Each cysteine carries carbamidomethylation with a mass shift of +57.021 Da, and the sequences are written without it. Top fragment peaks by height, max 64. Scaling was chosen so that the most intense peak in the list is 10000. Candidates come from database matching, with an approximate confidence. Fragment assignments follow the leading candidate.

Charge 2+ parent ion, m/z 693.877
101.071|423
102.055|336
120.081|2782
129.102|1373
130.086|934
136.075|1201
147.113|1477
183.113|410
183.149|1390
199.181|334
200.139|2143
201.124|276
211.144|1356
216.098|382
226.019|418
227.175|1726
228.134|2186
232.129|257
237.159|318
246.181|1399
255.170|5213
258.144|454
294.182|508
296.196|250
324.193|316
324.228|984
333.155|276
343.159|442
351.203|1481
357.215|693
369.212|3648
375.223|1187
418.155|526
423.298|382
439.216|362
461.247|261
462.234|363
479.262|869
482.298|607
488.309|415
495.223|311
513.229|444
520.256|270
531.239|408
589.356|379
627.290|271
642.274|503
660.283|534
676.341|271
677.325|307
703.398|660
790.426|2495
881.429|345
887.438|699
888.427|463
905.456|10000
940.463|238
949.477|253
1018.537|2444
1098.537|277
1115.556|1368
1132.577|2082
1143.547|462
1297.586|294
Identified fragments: 102.055: imm E | 129.102: y1-H2O | 130.086: y1-NH3 | 147.113: y1 | 200.139: internal IN-CO | 216.098: internal NT | 227.175: a2 | 228.134: internal IN | 237.159: b2-H2O | 246.181: y2 | 255.170: b2 | 343.159: internal NID | 351.203: b3-H2O | 357.215: y3-H2O | 369.212: b3 | 375.223: y3 | 418.155: internal DSNT | 482.298: b4 | 488.309: y4 | 589.356: y5 | 703.398: y6 | 790.426: y7 | 881.429: b8-H2O | 887.438: y8-H2O | 888.427: y8-NH3 | 905.456: y8 | 1018.537: y9 | 1115.556: y10-NH3 | 1132.577: y10
First choice: [Formyl]-LINIDSNTLEVK (75%)
Observed mass: 1385.739 Da

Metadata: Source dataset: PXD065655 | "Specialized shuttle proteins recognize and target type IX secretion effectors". Sample: Flavobacterium johnsoniae. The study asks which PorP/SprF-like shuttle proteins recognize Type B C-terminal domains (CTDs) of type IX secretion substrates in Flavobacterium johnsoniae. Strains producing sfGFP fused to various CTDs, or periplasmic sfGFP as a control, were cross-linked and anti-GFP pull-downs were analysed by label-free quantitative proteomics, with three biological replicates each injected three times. Conditions of this sample: strain: CJ1827 (streptomycin-resistant derivative of ATCC 17061); material: cell lysate; medium: Casitone Yeast Extract (CYE); extract: anti-GFP co-immunoprecipitation after DSSO cross-linking. Digestion enzyme: trypsin. Which instrument? Q Exactive Plus. Fragments with a clear isotope pattern were recalculated as singly charged ions.